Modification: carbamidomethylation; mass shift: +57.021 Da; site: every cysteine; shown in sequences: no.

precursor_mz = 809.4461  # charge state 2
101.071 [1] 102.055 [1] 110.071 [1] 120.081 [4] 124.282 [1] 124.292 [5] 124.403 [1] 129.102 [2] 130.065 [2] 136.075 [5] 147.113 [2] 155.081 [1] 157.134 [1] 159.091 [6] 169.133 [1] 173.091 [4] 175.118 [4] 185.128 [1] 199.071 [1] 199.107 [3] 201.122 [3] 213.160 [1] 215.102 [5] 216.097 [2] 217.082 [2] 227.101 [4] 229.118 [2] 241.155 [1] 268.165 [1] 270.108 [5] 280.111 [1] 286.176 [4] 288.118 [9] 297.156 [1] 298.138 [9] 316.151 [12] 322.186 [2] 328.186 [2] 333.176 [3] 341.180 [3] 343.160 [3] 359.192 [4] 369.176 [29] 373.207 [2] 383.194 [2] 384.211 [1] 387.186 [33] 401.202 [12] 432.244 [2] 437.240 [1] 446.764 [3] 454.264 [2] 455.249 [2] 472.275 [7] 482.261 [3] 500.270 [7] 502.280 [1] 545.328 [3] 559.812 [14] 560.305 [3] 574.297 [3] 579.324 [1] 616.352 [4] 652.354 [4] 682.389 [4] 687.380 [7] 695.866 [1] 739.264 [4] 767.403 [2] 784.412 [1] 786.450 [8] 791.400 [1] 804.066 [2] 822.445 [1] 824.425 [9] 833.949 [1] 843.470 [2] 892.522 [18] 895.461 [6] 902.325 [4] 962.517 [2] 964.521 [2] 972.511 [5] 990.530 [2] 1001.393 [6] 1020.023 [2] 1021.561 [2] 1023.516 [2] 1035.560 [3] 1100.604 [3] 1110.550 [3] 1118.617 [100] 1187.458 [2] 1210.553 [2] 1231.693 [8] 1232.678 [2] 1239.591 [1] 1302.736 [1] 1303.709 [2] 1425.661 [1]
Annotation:
- 147.113: y1 +K
- 333.176: y3 +GE
- 432.244: y4 +V
- 545.328: y5 +L
- 682.389: y6 +H
- 892.522: y8 +PL
- 446.764: y8++
- 1021.561: y9 +E
- 1118.617: y10 +P
- 559.812: y10++
- 1231.693: y11 +I
- 616.352: y11++
- 1302.736: y12 +A
- 215.102: b2 +VD
- 316.151: b3 +T
- 387.186: b4 +A
- 500.270: b5 +I
- 129.102: y1-H2O
- 502.280: y9-H2O++
- 1100.604: y10-H2O
- 298.138: b3-H2O
- 369.176: b4-H2O
- 482.261: b5-H2O
- 359.192: a4
- 472.275: a5
- 155.081: internal-TA-H2O
- 157.134: internal-AI-CO
- 173.091: internal-TA
- 185.128: internal-AI
- 199.071: internal-DT-H2O
- 199.107: internal-PE-CO
- 213.160: internal-LV
- 217.082: internal-DT
- 227.101: internal-PE
- 268.165: internal-TAI-H2O
- 270.108: internal-DTA-H2O
- 286.176: internal-TAI
- 288.118: internal-DTA
- 401.202: internal-DTAI
- 437.240: internal-IPEP
- 574.297: internal-PEPLH
- 687.380: internal-PEPLHL
- 102.055: imm E
- 110.071: imm H
Proposed peptide: VDTAIPEPLHLVGEK
Conf.: secure
Formula: C73H120N18O23
Calculated monoisotopic mass: 1616.8774 Da
Error: +0.2 ppm
Bond coverage: 11 of 14
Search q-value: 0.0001
Residues the ladder does not order: V1-D2, P8-L9, G13-E14

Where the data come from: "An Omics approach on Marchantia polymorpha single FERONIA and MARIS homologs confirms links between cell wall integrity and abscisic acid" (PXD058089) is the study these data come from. Organism: Marchantia polymorpha. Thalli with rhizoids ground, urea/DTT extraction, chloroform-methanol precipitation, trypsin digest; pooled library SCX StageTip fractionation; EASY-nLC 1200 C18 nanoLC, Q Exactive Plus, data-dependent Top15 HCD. Sample details: run type: fraction series; material: thallus with rhizoids; pooled conditions: Tak-1, Tak-2, Mpfer-1, Mpmri-1; extract: strong cation exchange fractionation; fraction: SCX fraction 7. Proteins were cut into peptides with trypsin. These are HCD spectra acquired on Q Exactive Plus.